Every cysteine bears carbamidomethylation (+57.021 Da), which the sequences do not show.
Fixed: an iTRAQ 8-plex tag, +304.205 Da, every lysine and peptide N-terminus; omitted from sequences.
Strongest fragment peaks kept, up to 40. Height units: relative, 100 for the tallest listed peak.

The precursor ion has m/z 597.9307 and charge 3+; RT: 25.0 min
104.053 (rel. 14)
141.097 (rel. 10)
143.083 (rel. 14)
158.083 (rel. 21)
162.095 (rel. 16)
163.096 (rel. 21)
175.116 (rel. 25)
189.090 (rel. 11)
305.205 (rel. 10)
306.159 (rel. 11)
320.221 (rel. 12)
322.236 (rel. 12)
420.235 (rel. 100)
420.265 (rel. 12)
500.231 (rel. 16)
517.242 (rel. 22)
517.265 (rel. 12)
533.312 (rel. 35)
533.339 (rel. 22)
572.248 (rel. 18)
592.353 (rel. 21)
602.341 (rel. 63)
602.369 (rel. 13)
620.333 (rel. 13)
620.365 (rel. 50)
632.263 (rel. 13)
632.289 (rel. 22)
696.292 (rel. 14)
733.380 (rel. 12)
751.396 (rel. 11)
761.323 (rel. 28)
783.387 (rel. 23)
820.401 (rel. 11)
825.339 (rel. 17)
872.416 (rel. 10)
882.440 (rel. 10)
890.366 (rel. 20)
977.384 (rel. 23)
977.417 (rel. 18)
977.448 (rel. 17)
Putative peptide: DLSMSEEDQM[+15.9949]MR
Probability correct: 0.95
PTMs: oxidation on M10 | Elemental formula: C63[13C]7H118N19[15N]O28S3 | Monoisotopic mass: 1790.7792 Da | Precursor mass error: -5.0 ppm | Bonds covered: 7 of 11 | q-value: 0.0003 | Observed mass: 1790.770 Da | Stretches of unproven order: L2-S3, S5-E6, D8-M10
Interpreted peaks:
mz,ion
175.12,y_1
306.16,y_2
696.29,y_5
825.34,y_6
420.24,b_1
620.37,b_3
751.40,b_4
761.32,y_6-CH4SO
890.37,y_7-CH4SO
602.34,b_3-H2O
733.38,b_4-H2O
592.35,a_3
104.05,imm M

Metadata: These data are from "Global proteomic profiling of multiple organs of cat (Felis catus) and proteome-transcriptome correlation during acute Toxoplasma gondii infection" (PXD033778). Material from Felis catus was analysed. Conditions of this sample: time: 7 days post-infection. The peptides come from proteins digested with trypsin. Instrument = TripleTOF 5600.